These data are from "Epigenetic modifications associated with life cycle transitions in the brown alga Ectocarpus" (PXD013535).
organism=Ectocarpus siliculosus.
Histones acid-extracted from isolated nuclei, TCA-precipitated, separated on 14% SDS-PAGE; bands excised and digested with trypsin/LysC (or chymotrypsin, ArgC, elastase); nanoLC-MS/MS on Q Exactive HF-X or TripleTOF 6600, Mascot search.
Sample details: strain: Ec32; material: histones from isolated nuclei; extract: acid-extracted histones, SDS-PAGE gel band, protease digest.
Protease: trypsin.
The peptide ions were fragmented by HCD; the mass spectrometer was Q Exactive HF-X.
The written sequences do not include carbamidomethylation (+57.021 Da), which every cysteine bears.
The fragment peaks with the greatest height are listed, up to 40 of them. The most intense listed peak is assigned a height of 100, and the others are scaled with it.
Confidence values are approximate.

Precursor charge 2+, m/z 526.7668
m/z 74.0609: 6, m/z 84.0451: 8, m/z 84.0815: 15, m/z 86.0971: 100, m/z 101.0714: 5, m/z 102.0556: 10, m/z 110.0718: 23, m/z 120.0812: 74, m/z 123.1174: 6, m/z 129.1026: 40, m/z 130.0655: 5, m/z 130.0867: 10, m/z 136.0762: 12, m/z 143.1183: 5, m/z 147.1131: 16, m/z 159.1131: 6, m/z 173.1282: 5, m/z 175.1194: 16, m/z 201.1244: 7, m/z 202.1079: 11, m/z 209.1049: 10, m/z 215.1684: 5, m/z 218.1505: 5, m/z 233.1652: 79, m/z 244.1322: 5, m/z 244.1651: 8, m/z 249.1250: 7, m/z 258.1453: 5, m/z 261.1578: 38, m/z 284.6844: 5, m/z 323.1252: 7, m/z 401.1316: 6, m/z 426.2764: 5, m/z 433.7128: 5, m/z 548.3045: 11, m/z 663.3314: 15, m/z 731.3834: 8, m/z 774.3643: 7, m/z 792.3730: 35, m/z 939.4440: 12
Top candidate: LFEDSSINK (99%)
Modifications: none
Backbone bonds with an ion: 6 of 8
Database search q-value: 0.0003
Neutral mass: 1051.519 Da
Stretches of unproven order: S5-I7
What each peak is: 147.1131 y1, 548.3045 y5, 663.3314 y6, 939.4440 y8, 261.1578 b2, 792.3730 b7, 129.1026 y1-H2O, 130.0867 y1-NH3, 244.1322 y2-NH3, 774.3643 b7-H2O, 233.1652 a2, 173.1282 int(SI-CO), 201.1244 int(SI), 84.0451 imm(E-H2O), 84.0815 imm(K-NH3), 86.0971 imm(L/I), 102.0556 imm(E), 120.0812 imm(F)